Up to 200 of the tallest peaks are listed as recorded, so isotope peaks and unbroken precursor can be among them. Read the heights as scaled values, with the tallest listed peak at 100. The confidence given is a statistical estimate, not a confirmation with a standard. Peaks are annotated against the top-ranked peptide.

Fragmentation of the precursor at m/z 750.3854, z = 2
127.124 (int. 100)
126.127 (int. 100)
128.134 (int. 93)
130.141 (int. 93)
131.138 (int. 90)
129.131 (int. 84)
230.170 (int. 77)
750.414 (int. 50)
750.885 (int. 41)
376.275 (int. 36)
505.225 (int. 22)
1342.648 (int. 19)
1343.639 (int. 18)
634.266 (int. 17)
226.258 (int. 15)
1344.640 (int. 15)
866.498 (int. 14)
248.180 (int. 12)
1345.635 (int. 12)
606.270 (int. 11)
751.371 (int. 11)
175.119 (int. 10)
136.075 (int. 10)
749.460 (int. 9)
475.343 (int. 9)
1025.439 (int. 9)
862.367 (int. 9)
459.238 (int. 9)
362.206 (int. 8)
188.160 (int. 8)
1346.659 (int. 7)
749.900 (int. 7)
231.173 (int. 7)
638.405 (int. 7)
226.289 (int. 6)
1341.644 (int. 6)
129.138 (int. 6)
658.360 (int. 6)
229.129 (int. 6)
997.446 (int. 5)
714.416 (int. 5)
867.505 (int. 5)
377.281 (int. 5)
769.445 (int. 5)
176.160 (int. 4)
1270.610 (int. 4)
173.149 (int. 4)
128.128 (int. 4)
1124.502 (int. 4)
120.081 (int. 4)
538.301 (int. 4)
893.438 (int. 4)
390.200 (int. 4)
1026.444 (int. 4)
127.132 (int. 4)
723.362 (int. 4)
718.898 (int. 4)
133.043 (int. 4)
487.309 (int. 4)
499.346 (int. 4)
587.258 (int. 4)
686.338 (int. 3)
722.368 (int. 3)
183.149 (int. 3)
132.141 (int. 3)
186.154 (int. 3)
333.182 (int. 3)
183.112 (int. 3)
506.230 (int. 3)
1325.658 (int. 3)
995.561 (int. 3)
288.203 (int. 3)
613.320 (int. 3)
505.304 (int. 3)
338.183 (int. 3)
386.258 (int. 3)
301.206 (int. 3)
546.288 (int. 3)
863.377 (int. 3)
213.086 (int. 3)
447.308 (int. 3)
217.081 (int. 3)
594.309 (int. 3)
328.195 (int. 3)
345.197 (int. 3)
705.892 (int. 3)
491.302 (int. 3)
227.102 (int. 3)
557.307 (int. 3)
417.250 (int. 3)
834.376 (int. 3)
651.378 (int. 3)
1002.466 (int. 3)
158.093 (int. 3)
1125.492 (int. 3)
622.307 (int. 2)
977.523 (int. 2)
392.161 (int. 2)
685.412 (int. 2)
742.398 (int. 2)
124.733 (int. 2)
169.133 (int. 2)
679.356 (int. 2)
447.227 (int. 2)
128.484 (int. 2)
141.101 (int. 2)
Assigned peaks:
376.275	y1
475.343	y2
638.405	y3
769.445	y4
866.498	y5
390.200	b1
505.225	b2
634.266	b3
862.367	b5
1025.439	b6
1124.502	b7
977.523	y6-H2O
362.206	a1
606.270	a3
392.161	int PMY
133.043	Imm-C(cam)
136.075	Imm-Y
230.170	whole tag
126.127	tag reporter
127.124	tag reporter
127.132	tag reporter
128.128	tag reporter
128.134	tag reporter
129.131	tag reporter
129.138	tag reporter
130.141	tag reporter
131.138	tag reporter
132.141	tag reporter iso1
231.173	whole tag iso1
377.281	y1 iso1
506.230	b2 iso1
863.377	b5 iso1
867.505	y5 iso1
1026.444	b6 iso1
Peptide matches:
1) [TMT6plex]-C[Carbamidomethyl]DEPMYVK[TMT6plex]: confident
Formula: C60[13C]8H108N12[15N]2O19S2
Precursor mass error: -0.2 ppm
Explained intensity: 66%
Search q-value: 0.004
Source protein: Small ribosomal subunit protein eS12 (RPS12, P25398)
Position in protein: 56-63
Neutral mass: 1498.756 Da
Cleavage: one end was not made by the enzyme
Residues whose order the peaks leave open: none

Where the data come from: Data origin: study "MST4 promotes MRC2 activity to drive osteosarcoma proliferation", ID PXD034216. The origin of the sample is Homo sapiens. The sample: strain: SaOS-2; material: osteosarcoma cells; tmt mix: MST4 overexpression and empty vector control, three replicates each. The peptides come from proteins digested with trypsin. Spectra were acquired by HCD fragmentation; the instrument was Orbitrap Fusion.